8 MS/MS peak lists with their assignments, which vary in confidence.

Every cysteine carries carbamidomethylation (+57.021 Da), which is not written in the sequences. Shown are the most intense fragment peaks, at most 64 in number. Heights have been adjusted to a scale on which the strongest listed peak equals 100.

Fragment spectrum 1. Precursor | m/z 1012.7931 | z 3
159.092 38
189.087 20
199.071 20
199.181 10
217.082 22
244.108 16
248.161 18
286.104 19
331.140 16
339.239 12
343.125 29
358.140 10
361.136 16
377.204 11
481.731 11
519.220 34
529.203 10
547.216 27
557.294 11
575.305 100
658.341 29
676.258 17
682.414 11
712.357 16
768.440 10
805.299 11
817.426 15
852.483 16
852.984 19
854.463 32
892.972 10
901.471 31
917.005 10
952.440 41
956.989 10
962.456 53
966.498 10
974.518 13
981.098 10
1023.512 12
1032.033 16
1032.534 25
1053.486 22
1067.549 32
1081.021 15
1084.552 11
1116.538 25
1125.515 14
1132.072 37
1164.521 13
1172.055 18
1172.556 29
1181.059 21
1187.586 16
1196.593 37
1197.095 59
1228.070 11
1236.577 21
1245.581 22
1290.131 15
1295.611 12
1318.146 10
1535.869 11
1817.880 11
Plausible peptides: {"DTSGWEEADDEPAPIKIETPVT[Phospho]PTETK": "very strong"}
Calculated mass: 3035.3536 Da
Precursor error: +1.3 ppm
Measured neutral mass: 3035.357 Da
Residues whose order the peaks leave open: D1-T2, S3-G4, D10-E11, P12-A13, P14-I15, I17-E18, P20-T22, P23-T24, T26-K27
Fragment annotation: 159.092 [W immonium], 189.087 [a2], 199.071 [b2-H2O], 217.082 [b2], 244.108 [int. GW], 248.161 [y2], 286.104 [b3-H2O], 331.140 [int. SGW], 339.239 [int. PIK], 343.125 [b4-H2O], 361.136 [b4], 377.204 [y3], 519.220 [a5], 529.203 [b5-H2O], 547.216 [b5], 557.294 [y5-H2O], 575.305 [y5], 658.341 [y6-H3PO4], 676.258 [b6], 682.414 [int. PIKIET], 712.357 [y12++], 768.440 [y14-H3PO4++], 805.299 [b7], 817.426 [y14++], 852.483 [y16-H3PO4++], 852.984 [y16-H3PO4++ 13C], 854.463 [y8-H3PO4], 901.471 [y16++], 917.005 [y17-H3PO4++], 952.440 [y8], 956.989 [y17-H2O++], 974.518 [y18-H3PO4++], 1023.512 [y18++], 1032.033 [y19-H3PO4++], 1032.534 [y19-H3PO4++ 13C], 1053.486 [y9], 1067.549 [y20-H3PO4++], 1081.021 [y19++], 1084.552 [y10-H3PO4], 1116.538 [y20++], 1132.072 [y21-H3PO4++], 1164.521 [y10-H2O], 1172.055 [y21-H2O++], 1172.556 [y21-NH3++], 1181.059 [y21++], 1196.593 [y22-H3PO4++], 1197.095 [y22-H3PO4++ 13C], 1236.577 [y22-H2O++], 1245.581 [y22++], 1295.611 [y11], 1318.146 [y24-H3PO4++], 1535.869 [y14-H3PO4]

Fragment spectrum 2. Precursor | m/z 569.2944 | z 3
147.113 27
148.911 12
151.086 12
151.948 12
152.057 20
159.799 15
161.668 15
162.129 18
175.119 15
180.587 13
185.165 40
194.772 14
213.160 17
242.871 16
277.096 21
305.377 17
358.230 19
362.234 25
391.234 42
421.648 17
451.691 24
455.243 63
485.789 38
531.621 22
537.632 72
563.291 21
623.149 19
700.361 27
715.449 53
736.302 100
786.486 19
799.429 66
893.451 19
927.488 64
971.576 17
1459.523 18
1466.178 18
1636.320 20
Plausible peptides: no confident match
Measured neutral mass: 1704.861 Da

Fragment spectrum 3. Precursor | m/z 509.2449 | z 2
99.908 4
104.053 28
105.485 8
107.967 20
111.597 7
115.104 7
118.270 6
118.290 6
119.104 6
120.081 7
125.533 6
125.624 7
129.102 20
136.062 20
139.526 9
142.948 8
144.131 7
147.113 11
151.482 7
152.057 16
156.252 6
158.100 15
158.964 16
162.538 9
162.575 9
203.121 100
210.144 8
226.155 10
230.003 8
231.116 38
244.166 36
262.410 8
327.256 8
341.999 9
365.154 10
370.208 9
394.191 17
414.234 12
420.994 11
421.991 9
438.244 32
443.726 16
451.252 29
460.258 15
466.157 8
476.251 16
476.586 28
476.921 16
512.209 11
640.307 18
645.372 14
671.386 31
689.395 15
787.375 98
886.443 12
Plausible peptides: {"MVFKTS[Phospho]PK": "strong", "MVFKT[Phospho]SPK": "very weak"}
Too few site-determining ions to place the modification firmly.
Calculated mass: 1016.4766 Da
Precursor error: -1.3 ppm
Measured neutral mass: 1016.475 Da
Residues whose order the peaks leave open: T5-S6
Fragment annotation for the leading candidate: 104.053 [M immonium], 120.081 [F immonium], 129.102 [y1-H2O], 147.113 [y1], 203.121 [a2], 226.155 [y2-H2O], 231.116 [b2], 244.166 [y2], 394.191 [y6++], 414.234 [y4-H3PO4], 443.726 [y7++], 460.258 [prec-H3PO4++], 512.209 [y4], 640.307 [y5], 689.395 [y6-H3PO4], 787.375 [y6], 886.443 [y7]

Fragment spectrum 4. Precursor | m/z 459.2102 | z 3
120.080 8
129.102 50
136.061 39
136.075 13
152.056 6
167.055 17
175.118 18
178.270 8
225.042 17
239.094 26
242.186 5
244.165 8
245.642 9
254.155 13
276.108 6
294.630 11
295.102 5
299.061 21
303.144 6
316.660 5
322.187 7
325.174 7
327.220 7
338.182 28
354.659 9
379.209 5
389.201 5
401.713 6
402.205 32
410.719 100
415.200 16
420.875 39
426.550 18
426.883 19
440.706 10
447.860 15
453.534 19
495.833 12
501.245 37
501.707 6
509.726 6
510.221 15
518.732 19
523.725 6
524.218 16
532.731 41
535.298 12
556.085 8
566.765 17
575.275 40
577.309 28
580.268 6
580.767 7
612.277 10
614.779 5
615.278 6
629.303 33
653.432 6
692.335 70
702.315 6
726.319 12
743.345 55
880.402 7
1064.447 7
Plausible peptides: {"KLS[Phospho]SHNQYYR": "moderate", "KLSS[Phospho]HNQYYR": "very weak"}
Too few site-determining ions to place the modification firmly.
Measured neutral mass: 1374.609 Da
Fragment annotation for the leading candidate: 136.075 [Y immonium], 175.118 [y1], 242.186 [b2], 325.174 [b6-H3PO4++], 338.182 [y2], 389.201 [b7-H3PO4++], 426.550 [prec-H3PO4+++], 426.883 [prec-H3PO4+++ 13C], 440.706 [y6++], 453.534 [prec-NH3+++], 501.245 [y3], 518.732 [y8-H3PO4++], 535.298 [b5-H3PO4], 575.275 [y9-H3PO4++], 612.277 [y4-NH3], 629.303 [y4], 726.319 [y5-NH3], 743.345 [y5], 880.402 [y6]

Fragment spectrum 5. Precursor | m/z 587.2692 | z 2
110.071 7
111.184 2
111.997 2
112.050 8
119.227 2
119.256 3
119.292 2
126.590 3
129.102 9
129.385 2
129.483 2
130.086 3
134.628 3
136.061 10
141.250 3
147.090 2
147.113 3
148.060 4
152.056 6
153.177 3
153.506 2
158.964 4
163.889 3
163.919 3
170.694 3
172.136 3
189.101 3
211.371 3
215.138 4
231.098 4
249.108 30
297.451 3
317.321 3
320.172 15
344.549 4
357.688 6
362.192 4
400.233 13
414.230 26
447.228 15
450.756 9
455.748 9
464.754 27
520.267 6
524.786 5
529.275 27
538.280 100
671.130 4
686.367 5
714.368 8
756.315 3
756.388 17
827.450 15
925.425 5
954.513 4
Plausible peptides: no confident match
Measured neutral mass: 1172.524 Da

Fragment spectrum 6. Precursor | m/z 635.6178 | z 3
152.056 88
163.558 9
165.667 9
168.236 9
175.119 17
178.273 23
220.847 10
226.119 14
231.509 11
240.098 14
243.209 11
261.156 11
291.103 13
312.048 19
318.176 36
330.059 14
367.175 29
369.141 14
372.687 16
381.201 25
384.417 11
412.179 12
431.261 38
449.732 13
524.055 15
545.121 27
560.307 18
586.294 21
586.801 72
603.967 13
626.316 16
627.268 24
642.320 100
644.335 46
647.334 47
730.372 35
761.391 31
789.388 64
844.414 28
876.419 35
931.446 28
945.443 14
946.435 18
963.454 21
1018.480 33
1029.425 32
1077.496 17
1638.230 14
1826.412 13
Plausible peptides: {"LREENFSSNT[Phospho]SELGNK": "moderate", "LREENFSSNTS[Phospho]ELGNK": "very weak"}
Too few site-determining ions to place the modification firmly.
Measured neutral mass: 1903.832 Da
Fragment annotation for the leading candidate: 261.156 [y2], 318.176 [y3], 431.261 [y4], 560.307 [y5], 642.320 [b5], 647.334 [y6], 730.372 [y7-H3PO4], 761.391 [a6], 789.388 [b6], 844.414 [y8-H3PO4], 876.419 [b7], 931.446 [y9-H3PO4], 945.443 [b8-H2O], 963.454 [b8], 1018.480 [y10-H3PO4], 1029.425 [y9], 1077.496 [b9]

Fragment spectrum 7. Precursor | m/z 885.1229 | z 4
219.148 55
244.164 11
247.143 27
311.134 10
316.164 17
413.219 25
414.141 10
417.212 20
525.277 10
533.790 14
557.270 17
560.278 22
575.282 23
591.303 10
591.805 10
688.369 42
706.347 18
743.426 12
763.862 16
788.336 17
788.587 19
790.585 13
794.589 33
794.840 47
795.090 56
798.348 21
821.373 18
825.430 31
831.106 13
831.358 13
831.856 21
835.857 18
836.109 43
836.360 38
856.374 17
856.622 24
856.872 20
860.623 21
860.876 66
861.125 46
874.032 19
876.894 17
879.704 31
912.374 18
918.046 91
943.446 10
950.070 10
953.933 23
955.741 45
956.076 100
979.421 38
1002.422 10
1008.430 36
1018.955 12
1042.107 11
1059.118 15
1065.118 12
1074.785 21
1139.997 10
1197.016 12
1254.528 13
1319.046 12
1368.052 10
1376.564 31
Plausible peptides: {"VFS[Phospho]TSAIDEDNENEHQDDTEDQIHKEQQR": "strong", "VFSTS[Phospho]AIDEDNENEHQDDTEDQIHKEQQR": "very weak"}
Too few site-determining ions to place the modification firmly.
Calculated mass: 3536.4601 Da
Precursor error: +0.7 ppm
Measured neutral mass: 3536.462 Da
Residues whose order the peaks leave open: V1-F2, E12-E14, H15-Q16, T19-E20, Q22-I23, E26-R29
Fragment annotation for the leading candidate: 219.148 [a2], 247.143 [b2], 316.164 [b3-H3PO4], 413.219 [y6++], 414.141 [b3], 417.212 [b4-H3PO4], 525.277 [y8-NH3++], 533.790 [y8++], 560.278 [y4], 575.282 [b6-H3PO4], 591.303 [y9++], 591.805 [y9++ 13C], 688.369 [y5], 706.347 [y11++], 763.862 [y12++], 798.348 [y19+++], 821.373 [y13++], 825.430 [y6], 860.623 [prec-H3PO4++++], 860.876 [prec-H3PO4++++ 13C], 861.125 [prec-H3PO4++++ 13C2], 876.894 [y14-NH3++], 879.704 [y21+++], 918.046 [y22+++], 953.933 [y15++], 955.741 [y23+++], 956.076 [y23+++ 13C], 979.421 [y24+++], 1008.430 [y25+++], 1042.107 [y26+++], 1139.997 [y18++], 1197.016 [y19++], 1254.528 [y20++], 1319.046 [y21++], 1368.052 [y22-NH3++], 1376.564 [y22++]

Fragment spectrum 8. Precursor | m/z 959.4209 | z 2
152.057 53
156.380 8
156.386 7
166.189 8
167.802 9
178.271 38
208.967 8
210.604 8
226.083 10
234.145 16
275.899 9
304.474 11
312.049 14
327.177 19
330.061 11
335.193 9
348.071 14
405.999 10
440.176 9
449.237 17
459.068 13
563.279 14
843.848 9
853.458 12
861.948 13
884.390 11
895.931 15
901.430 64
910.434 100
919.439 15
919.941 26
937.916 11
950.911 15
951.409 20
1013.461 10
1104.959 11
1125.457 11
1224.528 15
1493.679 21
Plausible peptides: no reliable match
Measured neutral mass: 1916.827 Da

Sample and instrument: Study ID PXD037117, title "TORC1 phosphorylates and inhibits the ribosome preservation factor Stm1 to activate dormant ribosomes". The study's record names Saccharomyces cerevisiae and Homo sapiens. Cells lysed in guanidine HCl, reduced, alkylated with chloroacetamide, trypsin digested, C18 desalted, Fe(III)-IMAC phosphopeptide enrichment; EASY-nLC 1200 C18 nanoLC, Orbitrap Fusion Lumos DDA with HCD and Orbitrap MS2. Instrument | Orbitrap Fusion Lumos.